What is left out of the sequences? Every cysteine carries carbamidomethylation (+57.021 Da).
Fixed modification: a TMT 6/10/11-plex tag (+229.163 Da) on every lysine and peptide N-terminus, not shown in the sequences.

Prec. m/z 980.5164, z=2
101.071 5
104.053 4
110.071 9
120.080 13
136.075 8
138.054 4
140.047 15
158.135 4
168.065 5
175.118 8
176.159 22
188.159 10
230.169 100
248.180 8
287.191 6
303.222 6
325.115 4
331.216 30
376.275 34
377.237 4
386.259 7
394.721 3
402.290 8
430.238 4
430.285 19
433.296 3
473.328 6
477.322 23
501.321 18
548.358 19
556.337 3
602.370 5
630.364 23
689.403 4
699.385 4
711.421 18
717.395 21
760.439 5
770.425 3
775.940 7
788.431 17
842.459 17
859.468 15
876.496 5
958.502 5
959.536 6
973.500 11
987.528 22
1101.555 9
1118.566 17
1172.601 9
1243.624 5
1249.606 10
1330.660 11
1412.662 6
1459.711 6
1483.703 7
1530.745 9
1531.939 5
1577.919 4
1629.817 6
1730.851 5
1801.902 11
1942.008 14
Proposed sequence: TVAESAAQMMYATK - 99%
Formula: C79[13C]8H144N18[15N]2O26S2 | Calculated mass: 1959.0211 Da | Backbone bonds with an ion: 13 of 13 | From protein: Talin (NEMVEDRAFT_v1g159935, A7RL15) | Location: 1783-1796 | Organism: Nematostella vectensis | Precursor neutral mass: 1959.018 Da
What each peak is:
  101.071 imm. Q
  104.053 imm. M
  136.075 imm. Y
  230.169 cleaved tag
  303.222 a1
  331.216 b1
  376.275 y1
  402.290 a2
  430.285 b2
  473.328 a3
  477.322 y2
  501.321 b3
  548.358 y3
  602.370 a4
  630.364 b4
  689.403 a5
  699.385 b5-H2O
  711.421 y4
  717.395 b5
  760.439 a6
  770.425 b6-H2O
  788.431 b6
  842.459 y5
  859.468 b7
  959.536 a8
  973.500 y6
  987.528 b8
  1101.555 y7
  1118.566 b9
  1172.601 y8
  1243.624 y9
  1249.606 b10
  1330.660 y10
  1412.662 b11
  1459.711 y11
  1483.703 b12
  1530.745 y12
  1629.817 y13

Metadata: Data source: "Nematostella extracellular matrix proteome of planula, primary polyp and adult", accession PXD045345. Derived from Nematostella vectensis. Conditions of this sample: material: decellularized mesoglea (extracellular matrix). Digest: trypsin. Acquisition instrument: Q Exactive.